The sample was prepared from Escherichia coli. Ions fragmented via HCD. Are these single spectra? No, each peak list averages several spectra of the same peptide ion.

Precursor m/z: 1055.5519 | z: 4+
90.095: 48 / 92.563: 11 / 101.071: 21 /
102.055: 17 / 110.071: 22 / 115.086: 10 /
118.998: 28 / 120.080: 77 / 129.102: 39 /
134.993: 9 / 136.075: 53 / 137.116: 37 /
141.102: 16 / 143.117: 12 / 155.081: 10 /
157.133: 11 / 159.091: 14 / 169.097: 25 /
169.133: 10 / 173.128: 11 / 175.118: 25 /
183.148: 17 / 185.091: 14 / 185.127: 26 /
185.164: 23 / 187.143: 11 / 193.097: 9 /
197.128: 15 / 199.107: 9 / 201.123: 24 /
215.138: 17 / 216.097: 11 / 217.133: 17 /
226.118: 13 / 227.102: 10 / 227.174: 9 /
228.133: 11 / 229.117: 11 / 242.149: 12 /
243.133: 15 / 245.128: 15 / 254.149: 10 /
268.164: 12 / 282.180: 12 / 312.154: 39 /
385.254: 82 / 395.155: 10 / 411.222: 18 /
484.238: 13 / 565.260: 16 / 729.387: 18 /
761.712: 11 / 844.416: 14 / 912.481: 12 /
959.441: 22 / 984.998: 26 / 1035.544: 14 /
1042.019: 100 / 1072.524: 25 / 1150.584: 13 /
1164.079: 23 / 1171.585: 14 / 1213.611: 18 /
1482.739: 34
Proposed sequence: Q(-17.03)GEPLGLGHSILCARPAIGDNPFVVVLPDVVIDDASADPLR [0.90]
Explained intensity: 44%
Organism: Escherichia coli
Stretches of unproven order: Q1-P4, L5-G6, L7-D20, P22-F23, V25-L27, P28-V30, V31-D33, A35-D38, P39-L40
Fragment matches: y1 at 175.118, y3 at 385.254, y7 at 729.387, y8 at 844.416, y11 at 1171.585, y14 at 1482.739, b4 at 395.155, b6 at 565.260, b20^2+ at 984.998, b21^2+ at 1042.019, b23^2+ at 1164.079, b24^2+ at 1213.611, int(GLG) at 228.133, int(AIG) at 242.149, int(PLG) at 268.164, int(PAI) at 282.180, int(PDV) at 312.154, int(PDVV) at 411.222, immonium E at 102.055, immonium H at 110.071, immonium F at 120.080